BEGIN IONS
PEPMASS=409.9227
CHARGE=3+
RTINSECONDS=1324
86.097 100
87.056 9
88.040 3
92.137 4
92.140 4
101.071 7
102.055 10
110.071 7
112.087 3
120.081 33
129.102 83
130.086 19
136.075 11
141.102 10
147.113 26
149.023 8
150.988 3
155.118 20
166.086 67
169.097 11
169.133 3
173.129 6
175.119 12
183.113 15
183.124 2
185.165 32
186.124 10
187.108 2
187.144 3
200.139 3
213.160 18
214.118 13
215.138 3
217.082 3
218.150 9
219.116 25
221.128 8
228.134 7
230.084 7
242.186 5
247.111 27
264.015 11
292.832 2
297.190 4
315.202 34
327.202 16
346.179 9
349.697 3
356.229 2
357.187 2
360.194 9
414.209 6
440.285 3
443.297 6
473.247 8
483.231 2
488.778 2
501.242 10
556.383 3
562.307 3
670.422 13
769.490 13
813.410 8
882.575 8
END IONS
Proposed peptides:
  VM(+15.99)VLVNLKPAK (0.99)
Modifications: oxidation on M2
Elemental formula: C56H102N14O14S
Calculated mass: 1226.7421 Da
Share of listed intensity explained: 53%
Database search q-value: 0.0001
Protein: Methionine--tRNA ligase (metG, C7GAP2)
Organism: Roseburia intestinalis
Order taken from the database: V1-M2
Peak labels:
- immonium L/I, 86.097
- immonium N, 87.056
- y1-H2O, 129.102
- y1-NH3, 130.086
- y1, 147.113
- b2-CH4SO, 183.113
- y2-H2O, 200.139
- y2, 218.150
- a2, 219.116
- b2, 247.111
- y3-H2O, 297.190
- y3, 315.202
- y6-NH3^2+, 327.202
- b3, 346.179
- int(NLK), 356.229
- int(M(+15.99)VL), 360.194
- int(LVNL), 440.285
- y4, 443.297
- y5, 556.383
- y6, 670.422
- y7, 769.490
- y8, 882.575

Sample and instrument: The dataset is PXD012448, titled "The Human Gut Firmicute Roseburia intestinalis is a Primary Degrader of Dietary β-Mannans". The biological source of the sample is Roseburia intestinalis L1-82. Conditions of this sample: strain: L1-82; genome: PRJNA30005; medium: YCFA with 0.5% glucose; time: mid-exponential phase. Proteins were digested with trypsin. Tandem mass spectra were obtained on Q Exactive by means of HCD fragmentation.